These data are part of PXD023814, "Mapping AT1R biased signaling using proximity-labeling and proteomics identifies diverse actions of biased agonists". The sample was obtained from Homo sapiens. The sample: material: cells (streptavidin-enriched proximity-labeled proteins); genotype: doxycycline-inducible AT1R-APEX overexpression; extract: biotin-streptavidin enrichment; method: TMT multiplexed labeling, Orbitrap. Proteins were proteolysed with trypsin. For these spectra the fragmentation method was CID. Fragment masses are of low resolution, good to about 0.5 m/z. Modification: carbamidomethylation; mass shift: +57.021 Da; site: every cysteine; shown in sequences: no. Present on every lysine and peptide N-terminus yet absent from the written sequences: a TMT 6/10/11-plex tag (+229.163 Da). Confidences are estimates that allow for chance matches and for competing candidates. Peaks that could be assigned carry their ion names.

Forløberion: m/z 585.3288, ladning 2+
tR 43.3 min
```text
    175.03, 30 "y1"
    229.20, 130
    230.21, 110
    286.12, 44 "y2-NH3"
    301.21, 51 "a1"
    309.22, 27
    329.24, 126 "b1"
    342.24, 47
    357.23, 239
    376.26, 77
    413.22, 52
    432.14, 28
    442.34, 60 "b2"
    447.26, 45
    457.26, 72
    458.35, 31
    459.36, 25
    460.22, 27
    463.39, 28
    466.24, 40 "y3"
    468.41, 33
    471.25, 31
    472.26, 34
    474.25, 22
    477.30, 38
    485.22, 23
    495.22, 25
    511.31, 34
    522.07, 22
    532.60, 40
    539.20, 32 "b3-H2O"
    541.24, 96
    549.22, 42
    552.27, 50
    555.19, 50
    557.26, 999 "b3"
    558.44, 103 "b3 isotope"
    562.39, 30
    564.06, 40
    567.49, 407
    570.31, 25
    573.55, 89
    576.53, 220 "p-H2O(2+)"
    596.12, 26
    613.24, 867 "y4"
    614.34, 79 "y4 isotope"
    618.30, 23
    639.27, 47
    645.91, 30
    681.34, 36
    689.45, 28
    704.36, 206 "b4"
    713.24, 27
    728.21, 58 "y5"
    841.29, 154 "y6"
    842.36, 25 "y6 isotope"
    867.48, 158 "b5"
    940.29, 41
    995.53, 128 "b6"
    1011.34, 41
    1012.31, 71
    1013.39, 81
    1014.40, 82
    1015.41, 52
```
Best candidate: VLDFYQR
Chance of being right: 0.99
Modified residues: only the fixed ones
Chemical formula: C52[13C]4H85N12[15N]O14
Calculated mass: 1168.6443 Da
Observed mass: 1168.643 Da